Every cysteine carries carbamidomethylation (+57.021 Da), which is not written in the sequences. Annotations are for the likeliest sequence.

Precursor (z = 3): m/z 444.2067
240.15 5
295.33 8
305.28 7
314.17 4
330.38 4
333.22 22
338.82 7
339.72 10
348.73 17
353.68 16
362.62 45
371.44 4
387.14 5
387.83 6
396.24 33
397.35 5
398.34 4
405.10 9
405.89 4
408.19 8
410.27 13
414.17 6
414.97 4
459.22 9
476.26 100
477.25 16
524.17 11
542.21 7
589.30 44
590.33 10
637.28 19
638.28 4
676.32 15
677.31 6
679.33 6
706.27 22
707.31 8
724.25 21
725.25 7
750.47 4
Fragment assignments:
y4	476.26
y5 +I	589.30
y5^2	295.33
y6 +S	676.32
y6^2	338.82
y4-NH3	459.22
b4-H2O	524.17
b5-H2O	637.28
b6-H2O	724.25
b6-H2O^2	362.62
y4 iso1	477.25
y5 iso1	590.33
b5-H2O iso1	638.28
y6 iso1	677.31
b6-H2O iso1	725.25
Possible peptides:
* ECHDLSINNTK, probability 99%
Modifications: only the fixed ones | Chemical formula: C53H87N17O21S | Calculated mass: 1329.5983 Da | Precursor error: -0.0 ppm | Share of listed intensity explained: 58% | Cleavages seen: 3 of 10 | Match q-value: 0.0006 | From protein: RNA helicase (TCDM_07268, V5BEY7) | Organism: Trypanosoma cruzi

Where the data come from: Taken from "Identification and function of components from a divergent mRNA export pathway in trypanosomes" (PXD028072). Species: Trypanosoma cruzi Dm28c. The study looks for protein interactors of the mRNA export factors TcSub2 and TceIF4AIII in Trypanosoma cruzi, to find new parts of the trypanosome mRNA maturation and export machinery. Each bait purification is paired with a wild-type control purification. Digest: trypsin. MS instrument: LTQ Orbitrap XL ETD. Fragment masses are of low resolution, good to about 0.5 m/z.